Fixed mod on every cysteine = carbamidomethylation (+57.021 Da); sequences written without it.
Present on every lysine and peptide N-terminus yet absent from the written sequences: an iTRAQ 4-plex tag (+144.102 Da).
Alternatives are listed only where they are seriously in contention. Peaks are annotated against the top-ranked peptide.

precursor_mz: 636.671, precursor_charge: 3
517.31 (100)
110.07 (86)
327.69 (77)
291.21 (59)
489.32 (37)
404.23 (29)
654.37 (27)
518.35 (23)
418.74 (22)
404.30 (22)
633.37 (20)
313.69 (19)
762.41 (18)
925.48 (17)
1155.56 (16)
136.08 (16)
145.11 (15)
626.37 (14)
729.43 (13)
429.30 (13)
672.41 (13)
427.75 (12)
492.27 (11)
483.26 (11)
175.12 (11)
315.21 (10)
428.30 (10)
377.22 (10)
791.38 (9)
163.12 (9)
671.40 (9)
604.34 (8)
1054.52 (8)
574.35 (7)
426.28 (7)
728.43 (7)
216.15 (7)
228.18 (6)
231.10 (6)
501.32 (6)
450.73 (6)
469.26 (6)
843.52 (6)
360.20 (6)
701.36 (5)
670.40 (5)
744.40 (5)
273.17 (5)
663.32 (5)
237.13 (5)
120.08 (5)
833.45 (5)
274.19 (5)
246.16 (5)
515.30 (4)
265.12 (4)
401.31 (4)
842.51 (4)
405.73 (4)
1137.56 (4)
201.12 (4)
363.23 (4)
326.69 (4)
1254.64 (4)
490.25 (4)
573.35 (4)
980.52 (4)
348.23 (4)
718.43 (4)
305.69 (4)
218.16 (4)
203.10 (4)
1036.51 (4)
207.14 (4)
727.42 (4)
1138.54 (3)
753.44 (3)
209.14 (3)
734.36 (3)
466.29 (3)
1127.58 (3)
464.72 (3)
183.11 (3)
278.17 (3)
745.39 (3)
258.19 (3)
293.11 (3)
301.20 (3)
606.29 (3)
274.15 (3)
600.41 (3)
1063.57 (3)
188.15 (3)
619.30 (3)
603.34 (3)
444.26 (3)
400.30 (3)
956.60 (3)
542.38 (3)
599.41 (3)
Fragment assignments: b_4 (517.31); immonium H (110.07); b_5(2+) (327.69); y_1 (291.21); a_4 (489.32); b_3 (404.23); b_5 (654.37); b_7-H2O(2+) (418.74); y_2 (404.30); y_4 (633.37); y_5 (762.41); y_6 (925.48); y_8 (1155.56); immonium Y (136.08); cleaved tag (145.11); a_5 (626.37); b_7(2+) (427.75); b_8(2+) (492.27); b_8-H2O(2+) (483.26); b_6(2+) (377.22); y_7 (1054.52); int. TE (231.10); y_3-NH3 (501.32); y_5-H2O (744.40); int. HV (237.13); y_1-NH3 (274.19); b_1 (246.16); int. EY-CO (265.12); y_8-H2O (1137.56); int. VT (201.12); y_9 (1254.64); a_1 (218.16); int. TE-CO (203.10); y_7-H2O (1036.51); y_8-NH3 (1138.54); b_6 (753.44); int. HV-CO (209.14); int. VT-H2O (183.11); int. EY (293.11)
Interpretation: TTGLHVTEYEDNLK, confident
Mods: only the fixed ones
Monoisotopic mass: 1906.9880 Da
Cleavages seen: 11 of 13
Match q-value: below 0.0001
From protein: Electron transfer flavoprotein-ubiquinone oxidoreductase, mitochondrial (Etfdh, Q921G7)

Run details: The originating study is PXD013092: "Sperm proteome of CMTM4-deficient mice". Sample: Mus musculus. Experimental condition: material: sperm; itraq mix: Cmtm4 knockout and wild type. The peptides come from proteins digested with trypsin. Spectra from Q Exactive.